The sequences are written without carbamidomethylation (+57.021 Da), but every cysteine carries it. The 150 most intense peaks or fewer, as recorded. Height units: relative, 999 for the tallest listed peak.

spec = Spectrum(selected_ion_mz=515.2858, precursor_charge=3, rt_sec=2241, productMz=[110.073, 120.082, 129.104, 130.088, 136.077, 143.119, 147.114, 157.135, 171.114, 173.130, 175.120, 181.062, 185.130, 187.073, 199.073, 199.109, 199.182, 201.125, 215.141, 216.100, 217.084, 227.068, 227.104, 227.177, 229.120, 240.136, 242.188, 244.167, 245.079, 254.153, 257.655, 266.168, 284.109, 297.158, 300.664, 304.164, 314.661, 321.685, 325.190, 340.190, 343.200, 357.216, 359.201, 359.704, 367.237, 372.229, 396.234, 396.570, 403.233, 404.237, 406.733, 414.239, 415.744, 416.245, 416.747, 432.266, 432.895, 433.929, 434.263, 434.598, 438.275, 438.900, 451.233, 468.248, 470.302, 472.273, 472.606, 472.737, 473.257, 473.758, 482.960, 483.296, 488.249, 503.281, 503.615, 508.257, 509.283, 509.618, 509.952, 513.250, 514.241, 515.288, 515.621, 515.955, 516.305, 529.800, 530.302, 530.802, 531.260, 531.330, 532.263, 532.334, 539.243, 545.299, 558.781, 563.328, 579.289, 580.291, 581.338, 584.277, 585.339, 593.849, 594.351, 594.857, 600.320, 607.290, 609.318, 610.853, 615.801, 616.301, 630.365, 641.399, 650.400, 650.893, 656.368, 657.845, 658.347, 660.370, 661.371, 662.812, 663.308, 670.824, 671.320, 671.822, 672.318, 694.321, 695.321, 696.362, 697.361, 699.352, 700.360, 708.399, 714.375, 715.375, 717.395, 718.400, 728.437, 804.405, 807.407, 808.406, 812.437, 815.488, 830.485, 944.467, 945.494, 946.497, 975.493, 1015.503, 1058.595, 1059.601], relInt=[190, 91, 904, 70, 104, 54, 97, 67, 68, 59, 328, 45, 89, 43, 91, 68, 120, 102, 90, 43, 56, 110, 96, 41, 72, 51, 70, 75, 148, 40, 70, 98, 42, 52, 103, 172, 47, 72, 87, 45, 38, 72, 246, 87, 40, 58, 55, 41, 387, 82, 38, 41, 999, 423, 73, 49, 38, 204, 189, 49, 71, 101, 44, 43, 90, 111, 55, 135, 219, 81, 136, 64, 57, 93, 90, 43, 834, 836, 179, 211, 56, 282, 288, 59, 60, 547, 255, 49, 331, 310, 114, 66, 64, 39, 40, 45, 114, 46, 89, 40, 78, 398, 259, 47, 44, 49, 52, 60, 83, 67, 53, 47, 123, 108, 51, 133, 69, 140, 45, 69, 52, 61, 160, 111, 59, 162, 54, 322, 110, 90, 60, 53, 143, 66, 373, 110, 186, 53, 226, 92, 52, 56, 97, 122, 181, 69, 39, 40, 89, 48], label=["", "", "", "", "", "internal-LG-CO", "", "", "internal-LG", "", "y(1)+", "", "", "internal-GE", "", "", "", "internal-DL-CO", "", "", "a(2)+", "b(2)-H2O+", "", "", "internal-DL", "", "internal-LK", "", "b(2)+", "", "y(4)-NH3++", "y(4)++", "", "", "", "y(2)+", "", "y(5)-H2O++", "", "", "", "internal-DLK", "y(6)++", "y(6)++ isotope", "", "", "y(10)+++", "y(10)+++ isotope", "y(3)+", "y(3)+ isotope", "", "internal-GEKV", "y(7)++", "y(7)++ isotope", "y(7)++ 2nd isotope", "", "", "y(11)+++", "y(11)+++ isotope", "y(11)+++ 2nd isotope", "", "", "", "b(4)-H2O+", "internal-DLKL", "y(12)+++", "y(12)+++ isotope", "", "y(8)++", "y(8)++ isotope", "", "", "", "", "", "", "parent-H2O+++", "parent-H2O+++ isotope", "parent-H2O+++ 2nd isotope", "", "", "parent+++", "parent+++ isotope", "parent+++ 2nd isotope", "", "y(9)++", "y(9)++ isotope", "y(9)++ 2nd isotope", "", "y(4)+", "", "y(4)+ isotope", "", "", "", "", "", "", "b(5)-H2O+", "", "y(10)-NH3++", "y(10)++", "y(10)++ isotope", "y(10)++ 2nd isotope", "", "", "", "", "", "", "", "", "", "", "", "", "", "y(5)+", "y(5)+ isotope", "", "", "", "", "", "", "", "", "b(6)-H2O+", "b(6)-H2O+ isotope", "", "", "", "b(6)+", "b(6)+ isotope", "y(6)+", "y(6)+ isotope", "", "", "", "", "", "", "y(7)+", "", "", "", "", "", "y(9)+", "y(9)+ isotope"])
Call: EDLKLDLGEKVER [0.99]
Molecular formula: C66H114N18O24 | Matched intensity: 58% | Bond coverage: 12 of 12 | Taxon: Homo sapiens | Measured neutral mass: 1542.836 Da | Order taken from the database: none

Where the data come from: The sample was taken from Homo sapiens. Peptides were produced with trypsin as the protease. Fragmentation was carried out by HCD.